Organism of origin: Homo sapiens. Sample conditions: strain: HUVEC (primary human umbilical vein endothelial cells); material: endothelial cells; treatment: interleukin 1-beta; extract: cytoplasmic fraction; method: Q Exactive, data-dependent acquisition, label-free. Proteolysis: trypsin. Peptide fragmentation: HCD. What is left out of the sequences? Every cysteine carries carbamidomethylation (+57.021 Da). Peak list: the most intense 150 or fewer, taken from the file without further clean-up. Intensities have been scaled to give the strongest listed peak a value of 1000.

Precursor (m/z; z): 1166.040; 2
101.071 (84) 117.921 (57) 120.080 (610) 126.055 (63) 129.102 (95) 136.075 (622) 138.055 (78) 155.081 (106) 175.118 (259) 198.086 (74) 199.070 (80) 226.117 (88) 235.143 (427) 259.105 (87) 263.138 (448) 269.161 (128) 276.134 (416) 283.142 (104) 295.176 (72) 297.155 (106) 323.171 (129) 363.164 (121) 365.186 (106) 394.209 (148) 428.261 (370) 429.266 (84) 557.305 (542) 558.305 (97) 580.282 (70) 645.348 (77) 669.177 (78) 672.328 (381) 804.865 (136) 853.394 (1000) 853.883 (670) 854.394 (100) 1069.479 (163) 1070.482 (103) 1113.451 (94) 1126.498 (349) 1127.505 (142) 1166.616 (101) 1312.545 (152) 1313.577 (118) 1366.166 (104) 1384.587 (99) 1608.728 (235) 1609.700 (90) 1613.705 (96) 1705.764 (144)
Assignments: 175.118 y1, 428.261 y4, 557.305 y5, 672.328 y6, 1069.479 y11, 1126.498 y12, 1608.728 y18, 804.865 y18++, 1705.764 y19, 853.394 y19++, 263.138 b2, 235.143 a2, 155.081 int(PG), 226.117 int(PGA), 276.134 int(FQ), 297.155 int(PGAA), 323.171 int(PPGA), 363.164 int(FQS), 394.209 int(PPGAA), 101.071 immonium Q, 120.080 immonium F, 136.075 immonium Y, 429.266 y4 M+1, 558.305 y5 M+1, 1070.482 y11 M+1, 1127.505 y12 M+1
First choice: VYFQSPPGAAGEGPGGADDEGPVR via the M+1 peak - 0.90
PTMs: none
Molecular formula: C101H148N28O36
Calculated mass: 2329.0611 Da
Backbone bonds with an ion: 9 of 23
Species: Homo sapiens